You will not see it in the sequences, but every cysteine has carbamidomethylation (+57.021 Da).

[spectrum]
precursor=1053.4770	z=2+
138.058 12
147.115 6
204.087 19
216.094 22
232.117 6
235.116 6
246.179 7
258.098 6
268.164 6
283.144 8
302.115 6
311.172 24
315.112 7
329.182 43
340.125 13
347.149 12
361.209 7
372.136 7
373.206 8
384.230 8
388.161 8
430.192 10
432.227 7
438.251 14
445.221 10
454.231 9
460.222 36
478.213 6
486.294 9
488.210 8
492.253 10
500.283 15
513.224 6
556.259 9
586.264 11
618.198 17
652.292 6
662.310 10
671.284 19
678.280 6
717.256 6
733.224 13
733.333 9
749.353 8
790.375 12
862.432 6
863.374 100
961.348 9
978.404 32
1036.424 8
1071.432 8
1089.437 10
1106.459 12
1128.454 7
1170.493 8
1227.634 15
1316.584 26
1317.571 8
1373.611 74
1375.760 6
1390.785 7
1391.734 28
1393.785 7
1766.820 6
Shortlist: {"LSQMICGPLQDPCNMDVK": "very strong, 99%"}
Mods: only the fixed ones
Elemental formula: C86H144N24O29S4
Monoisotopic mass: 2104.9414 Da
Precursor mass error: -0.9 ppm
Share of listed intensity explained: 51%
Backbone bonds with an ion: 11 of 17
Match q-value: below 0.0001
Measured neutral mass: 2104.939 Da
Matched peaks:
  147.115 y1
  246.179 y2
  268.164 int(GPL)
  311.172 b3-18
  315.112 int(CGP)
  329.182 b3
  361.209 y3
  372.136 int(PCN)
  432.227 a4
  454.231 int(PLQD)
  460.222 b4
  492.253 y4
  618.198 int(PCNMD)
  733.333 b6
  863.374 y7
  978.404 y8
  1089.437 y9-17
  1106.459 y9
  1316.584 y11
  1373.611 y12

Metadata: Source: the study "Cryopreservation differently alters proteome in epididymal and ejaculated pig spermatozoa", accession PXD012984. Sample species: Sus scrofa domesticus. Sample conditions: material: spermatozoa. Cleavage enzyme: trypsin. Instrument | TripleTOF 5600.